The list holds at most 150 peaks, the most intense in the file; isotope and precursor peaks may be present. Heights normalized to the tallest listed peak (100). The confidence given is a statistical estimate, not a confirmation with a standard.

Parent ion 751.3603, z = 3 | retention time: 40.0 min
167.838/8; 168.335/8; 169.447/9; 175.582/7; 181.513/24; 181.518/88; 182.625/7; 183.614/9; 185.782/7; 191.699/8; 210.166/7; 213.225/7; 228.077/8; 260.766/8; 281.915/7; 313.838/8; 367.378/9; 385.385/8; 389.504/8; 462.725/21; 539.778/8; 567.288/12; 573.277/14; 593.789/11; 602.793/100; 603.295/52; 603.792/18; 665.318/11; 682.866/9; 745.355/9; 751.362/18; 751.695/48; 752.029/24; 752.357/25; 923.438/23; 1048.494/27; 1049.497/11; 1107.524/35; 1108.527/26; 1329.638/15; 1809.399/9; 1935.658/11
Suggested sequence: FKSVAAEEDAPPSPQMFASSR
Assignment confidence: 0.60
Could also be: none of these [0.40]
Precursor neutral mass: 2251.059 Da
Ions assigned: 567.29 (y5+), 573.28 (b11++), 593.79 (y11-H2O++), 602.79 (y11++), 603.30 (y11++ 13C), 603.79 (y11++ 13C2), 665.32 (b13++), 745.36 (p-H2O+++), 751.36 (p+++), 751.70 (p+++ 13C), 752.03 (p+++ 13C2), 752.36 (p+++ 13C3), 923.44 (y8+), 1048.49 (b10+), 1049.50 (b10+ 13C), 1107.52 (y10+), 1108.53 (y10+ 13C), 1329.64 (b13+)

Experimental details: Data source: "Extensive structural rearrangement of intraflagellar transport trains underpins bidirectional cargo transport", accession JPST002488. Sample origin: Chlamydomonas reinhardtii. Experimental condition: strain: CC-4422 (dhc1b-3, mt+); genotype: dhc1b-3 temperature-sensitive dynein-2 heavy chain mutant; material: cilia; treatment: 34 °C for 10 hours, in situ DSSO cross-linking; medium: Tris-acetate-phosphate (TAP); extract: DSSO cross-linked peptides, size exclusion chromatography fraction; fraction: SEC C4. Proteins were digested with trypsin. The instrument was Orbitrap Eclipse.